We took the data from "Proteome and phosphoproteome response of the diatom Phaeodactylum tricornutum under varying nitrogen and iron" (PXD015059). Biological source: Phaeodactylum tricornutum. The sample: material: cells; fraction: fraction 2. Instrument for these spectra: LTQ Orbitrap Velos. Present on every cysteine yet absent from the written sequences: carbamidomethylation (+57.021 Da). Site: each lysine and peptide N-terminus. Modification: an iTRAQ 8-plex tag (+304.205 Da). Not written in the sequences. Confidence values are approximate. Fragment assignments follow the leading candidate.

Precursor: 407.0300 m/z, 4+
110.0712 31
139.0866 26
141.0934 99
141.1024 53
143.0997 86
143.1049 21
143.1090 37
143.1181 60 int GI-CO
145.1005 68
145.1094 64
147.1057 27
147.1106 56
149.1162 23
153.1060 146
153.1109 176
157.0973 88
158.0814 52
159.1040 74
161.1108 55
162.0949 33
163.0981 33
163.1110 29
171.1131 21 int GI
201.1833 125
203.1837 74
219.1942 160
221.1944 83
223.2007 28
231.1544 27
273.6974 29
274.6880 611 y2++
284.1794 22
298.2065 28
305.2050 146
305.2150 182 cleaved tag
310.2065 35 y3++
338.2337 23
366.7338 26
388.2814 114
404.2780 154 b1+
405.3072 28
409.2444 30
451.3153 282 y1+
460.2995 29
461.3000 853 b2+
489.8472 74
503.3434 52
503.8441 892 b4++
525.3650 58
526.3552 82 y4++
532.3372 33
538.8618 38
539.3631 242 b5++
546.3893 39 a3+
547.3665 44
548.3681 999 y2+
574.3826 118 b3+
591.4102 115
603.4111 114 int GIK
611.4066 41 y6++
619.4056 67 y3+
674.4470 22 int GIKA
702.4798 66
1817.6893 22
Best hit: VGIKAPK
Confidence: 0.99
Next best: -
Modified residues: only the fixed ones
Calculated monoisotopic mass: 1624.0804 Da
Residues the ladder does not order: none